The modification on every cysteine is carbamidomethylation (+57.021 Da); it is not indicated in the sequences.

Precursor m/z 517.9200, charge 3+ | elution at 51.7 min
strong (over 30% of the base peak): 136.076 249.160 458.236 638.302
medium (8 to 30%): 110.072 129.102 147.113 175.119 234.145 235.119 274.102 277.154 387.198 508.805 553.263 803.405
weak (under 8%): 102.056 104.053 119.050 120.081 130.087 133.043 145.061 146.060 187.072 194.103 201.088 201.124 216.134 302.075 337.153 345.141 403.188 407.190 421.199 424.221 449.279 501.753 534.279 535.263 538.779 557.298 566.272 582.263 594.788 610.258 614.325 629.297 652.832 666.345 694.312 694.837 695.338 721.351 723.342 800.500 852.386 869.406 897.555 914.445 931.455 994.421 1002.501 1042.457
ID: YLSGEAQHIEW(+3.99)SK (confidence 0.90)
Formula: C69H102N18O23; Theoretical neutral mass: 1550.7365 Da; Precursor mass error: +1.1 ppm; Cleavages seen: 12 of 12; Precursor neutral mass: 1550.738 Da
Peaks accounted for: {"147.113": "y1", "234.145": "y2", "424.221": "y3", "553.263": "y4", "666.345": "y5", "803.405": "y6", "931.455": "y7", "1002.501": "y8", "501.753": "y8²⁺", "566.272": "y9²⁺", "594.788": "y10²⁺", "638.302": "y11²⁺", "694.837": "y12²⁺", "277.154": "b2", "129.102": "y1-H2O", "130.087": "y1-NH3", "216.134": "y2-H2O", "407.190": "y3-NH3", "914.445": "y7-NH3", "629.297": "y11-H2O²⁺", "694.312": "b12-H2O²⁺", "249.160": "a2", "145.061": "internal SG", "187.072": "internal GE", "201.088": "internal EA", "201.124": "internal LS", "274.102": "internal SGE", "345.141": "internal SGEA", "102.056": "immonium E", "110.072": "immonium H", "136.076": "immonium Y", "695.338": "y12²⁺+i"}

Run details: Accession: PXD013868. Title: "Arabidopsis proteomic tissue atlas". This sample is of Arabidopsis thaliana origin. Recorded for this sample: strain: Columbia-0; genotype: wild type. Protease used: trypsin. Measured on Q Exactive HF (HCD).